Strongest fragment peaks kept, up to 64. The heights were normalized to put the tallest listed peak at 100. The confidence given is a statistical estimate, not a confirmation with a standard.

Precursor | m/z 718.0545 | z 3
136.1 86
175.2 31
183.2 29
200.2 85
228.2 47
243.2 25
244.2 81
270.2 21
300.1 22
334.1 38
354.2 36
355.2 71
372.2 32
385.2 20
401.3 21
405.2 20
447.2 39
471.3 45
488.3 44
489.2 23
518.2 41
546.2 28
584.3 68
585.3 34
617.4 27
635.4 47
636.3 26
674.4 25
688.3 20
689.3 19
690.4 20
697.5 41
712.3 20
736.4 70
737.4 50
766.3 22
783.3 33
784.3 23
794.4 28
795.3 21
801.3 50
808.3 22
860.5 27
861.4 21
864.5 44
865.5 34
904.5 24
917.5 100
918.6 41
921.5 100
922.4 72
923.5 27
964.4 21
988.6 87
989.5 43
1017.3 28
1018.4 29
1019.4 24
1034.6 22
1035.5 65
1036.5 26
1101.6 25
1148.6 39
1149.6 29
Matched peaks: 175.2 is y1; 243.2 is b2; 270.2 is y2-18; 300.1 is b3; 385.2 is a4; 401.3 is y3; 488.3 is y4; 518.2 is y9^2; 617.4 is y5-18; 635.4 is y5; 636.3 is y5 iso1; 712.3 is prec-18^3; 736.4 is y6; 794.4 is b7; 864.5 is y7; 904.5 is y8-17; 921.5 is y8; 922.4 is y8 iso1; 1034.6 is y9; 1148.6 is y10; 1149.6 is y10 iso1
Match: LEGISM[+15.9949]FPINLGQTFSLLR
Confidence in the match: 99%
Also possible: -
Chemical formula: C98H158N24O28S | Mass error: +0.9 ppm | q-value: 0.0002 | Source protein: Uncharacterized protein (Tery_2284, Q112R5) | Protein positions: 100-118 | Organism: Trichodesmium erythraeum | Observed mass: 2151.142 Da

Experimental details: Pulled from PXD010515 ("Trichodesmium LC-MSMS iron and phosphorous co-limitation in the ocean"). Source species: Trichodesmium erythraeum IMS101. Sample details: strain: IMS101. The digesting enzyme was trypsin. Instrument = Orbitrap Fusion. Low-resolution MS/MS; allow 0.5 m/z on fragment masses.